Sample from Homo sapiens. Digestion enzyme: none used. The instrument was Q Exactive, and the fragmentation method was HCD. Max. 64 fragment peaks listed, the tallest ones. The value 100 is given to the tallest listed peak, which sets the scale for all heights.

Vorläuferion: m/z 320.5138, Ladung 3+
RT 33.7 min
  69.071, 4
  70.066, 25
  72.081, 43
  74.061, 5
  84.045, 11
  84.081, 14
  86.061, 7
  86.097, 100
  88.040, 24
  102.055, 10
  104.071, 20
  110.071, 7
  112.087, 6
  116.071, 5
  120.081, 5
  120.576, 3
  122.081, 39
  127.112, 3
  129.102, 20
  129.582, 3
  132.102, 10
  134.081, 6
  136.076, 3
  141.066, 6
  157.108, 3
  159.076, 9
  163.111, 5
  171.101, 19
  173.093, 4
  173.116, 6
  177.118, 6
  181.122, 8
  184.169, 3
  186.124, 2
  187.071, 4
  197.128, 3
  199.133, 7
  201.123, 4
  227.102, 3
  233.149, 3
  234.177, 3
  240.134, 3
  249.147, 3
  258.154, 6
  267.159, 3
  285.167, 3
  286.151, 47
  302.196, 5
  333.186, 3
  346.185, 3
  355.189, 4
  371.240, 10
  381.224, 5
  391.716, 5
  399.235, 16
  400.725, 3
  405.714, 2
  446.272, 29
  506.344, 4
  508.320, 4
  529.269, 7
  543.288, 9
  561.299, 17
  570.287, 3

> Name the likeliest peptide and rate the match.
1. RELDGRTL, good, 95%

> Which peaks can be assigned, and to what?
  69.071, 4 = ?
  70.066, 25 = ?
  72.081, 43 = ?
  74.061, 5 = T immonium
  84.045, 11 = E-H2O immonium
  84.081, 14 = ?
  86.061, 7 = ?
  86.097, 100 = L/I immonium
  88.040, 24 = D immonium
  102.055, 10 = E immonium
  104.071, 20 = ?
  110.071, 7 = ?
  112.087, 6 = R-NH3 immonium
  116.071, 5 = ?
  120.081, 5 = ?
  120.576, 3 = ?
  122.081, 39 = ?
  127.112, 3 = ?
  129.102, 20 = ?
  129.582, 3 = ?
  132.102, 10 = y(1)
  134.081, 6 = ?
  136.076, 3 = ?
  141.066, 6 = ?
  157.108, 3 = ?
  159.076, 9 = ?
  163.111, 5 = ?
  171.101, 19 = ?
  173.093, 4 = ?
  173.116, 6 = ?
  177.118, 6 = ?
  181.122, 8 = ?
  184.169, 3 = ?
  186.124, 2 = y(3)-H2O++
  187.071, 4 = ?
  197.128, 3 = ?
  199.133, 7 = ?
  201.123, 4 = ?
  227.102, 3 = ?
  233.149, 3 = y(2)
  234.177, 3 = ?
  240.134, 3 = ?
  249.147, 3 = ?
  258.154, 6 = a(2)
  267.159, 3 = ?
  285.167, 3 = ?
  286.151, 47 = b(2)
  302.196, 5 = ?
  333.186, 3 = ?
  346.185, 3 = ?
  355.189, 4 = b(6)-H2O++
  371.240, 10 = a(3)
  381.224, 5 = b(3)-H2O
  391.716, 5 = ?
  399.235, 16 = b(3)
  400.725, 3 = ?
  405.714, 2 = b(7)-H2O++
  446.272, 29 = y(4)
  506.344, 4 = ?
  508.320, 4 = ?
  529.269, 7 = ?
  543.288, 9 = y(5)-H2O
  561.299, 17 = y(5)
  570.287, 3 = ?

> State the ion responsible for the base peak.
m/z: 86.097 | Ion: L/I immonium | Description: the immonium ion of leucine or isoleucine

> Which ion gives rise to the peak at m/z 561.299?
For m/z 561.299, the assignment is y(5): the last 5 residues (DGRTL), charge 1+.

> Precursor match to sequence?
The m/z should be 320.5138 in theory, so the error is 0.0 ppm.